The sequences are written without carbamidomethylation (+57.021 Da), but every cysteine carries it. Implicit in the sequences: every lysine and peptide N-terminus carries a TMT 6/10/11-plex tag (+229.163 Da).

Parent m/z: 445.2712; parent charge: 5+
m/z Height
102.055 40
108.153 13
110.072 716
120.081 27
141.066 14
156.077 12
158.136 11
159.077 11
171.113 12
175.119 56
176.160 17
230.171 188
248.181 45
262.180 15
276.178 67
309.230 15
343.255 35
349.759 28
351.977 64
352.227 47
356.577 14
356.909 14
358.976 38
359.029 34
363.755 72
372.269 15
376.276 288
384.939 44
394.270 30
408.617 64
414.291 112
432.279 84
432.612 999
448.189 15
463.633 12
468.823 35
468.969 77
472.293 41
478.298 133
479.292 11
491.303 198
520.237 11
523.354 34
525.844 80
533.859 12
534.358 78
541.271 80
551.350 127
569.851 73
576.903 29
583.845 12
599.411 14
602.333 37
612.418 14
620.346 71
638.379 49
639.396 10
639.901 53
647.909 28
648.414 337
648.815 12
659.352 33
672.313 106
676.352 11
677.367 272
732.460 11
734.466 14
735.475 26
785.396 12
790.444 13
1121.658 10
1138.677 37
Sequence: RKPLNIDHLGEDK
Probability: 99%
Alternative assignments: none close
Elemental formula: C90[13C]12H171N24[15N]3O27
Calculated mass: 2221.3151 Da
Error: +2.0 ppm
Share of listed intensity explained: 68%
Cleavages seen: 9 of 12
Protein's organism: Homo sapiens
Residues the ladder does not order: R1-K2, P3-N5
Interpreted peaks:
mz,ion
102.06,imm E
110.07,imm H
171.11,internal LG
230.17,intact tag
356.58,b5+++
356.91,b5+++ isotope
363.76,b2-NH3++
372.27,b2++
376.28,y1
394.27,b6+++
432.61,b7+++
468.82,b4-NH3++
478.30,b8+++
491.30,y2
525.84,b5-NH3++
534.36,b5++
602.33,y3-H2O
620.35,y3
639.90,b7-NH3++
648.41,b7++
659.35,y4-H2O
677.37,y4
790.44,y5

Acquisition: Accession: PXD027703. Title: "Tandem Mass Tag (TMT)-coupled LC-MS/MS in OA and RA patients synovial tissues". The biological material was derived from Homo sapiens. Conditions of this sample: run type: fraction series; material: synovial tissue; mixed groups: rheumatoid arthritis pools and osteoarthritis pools; extract: high pH reversed-phase peptide fraction. The proteins underwent trypsin digestion. Spectra were recorded on Q Exactive using HCD fragmentation.